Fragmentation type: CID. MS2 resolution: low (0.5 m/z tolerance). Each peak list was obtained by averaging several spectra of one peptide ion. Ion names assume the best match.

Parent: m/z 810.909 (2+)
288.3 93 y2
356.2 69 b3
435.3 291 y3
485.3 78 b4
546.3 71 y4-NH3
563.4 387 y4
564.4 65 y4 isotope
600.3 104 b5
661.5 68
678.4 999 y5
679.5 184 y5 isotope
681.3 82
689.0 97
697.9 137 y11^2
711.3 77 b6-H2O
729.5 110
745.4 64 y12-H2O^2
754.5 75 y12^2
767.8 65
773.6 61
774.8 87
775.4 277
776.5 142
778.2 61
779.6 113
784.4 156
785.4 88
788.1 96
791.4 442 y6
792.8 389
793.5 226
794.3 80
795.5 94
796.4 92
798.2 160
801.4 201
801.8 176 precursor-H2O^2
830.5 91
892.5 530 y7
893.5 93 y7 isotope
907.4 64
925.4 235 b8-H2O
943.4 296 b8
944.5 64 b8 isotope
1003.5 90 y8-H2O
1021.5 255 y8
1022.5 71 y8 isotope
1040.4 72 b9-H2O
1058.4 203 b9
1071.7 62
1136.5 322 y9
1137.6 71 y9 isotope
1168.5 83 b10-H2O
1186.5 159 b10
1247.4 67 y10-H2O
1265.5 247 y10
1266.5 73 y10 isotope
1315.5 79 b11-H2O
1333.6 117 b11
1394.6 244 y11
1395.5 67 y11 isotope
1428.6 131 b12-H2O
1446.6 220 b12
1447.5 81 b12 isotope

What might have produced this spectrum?
LLEEDETLDQFLR, firm, 99%

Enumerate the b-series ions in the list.
b3, b4, b5, b8, b9, b10, b11 and b12.

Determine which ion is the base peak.
m/z 678.4 = y5; the last 5 residues (DQFLR), charge 1+.

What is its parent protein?
Fimbrin (fim1, O59945), residues 248 to 260.

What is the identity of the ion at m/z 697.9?
The peak at m/z 697.9 is the ion y11^2, which here means the last 11 residues (EEDETLDQFLR), charge 2+.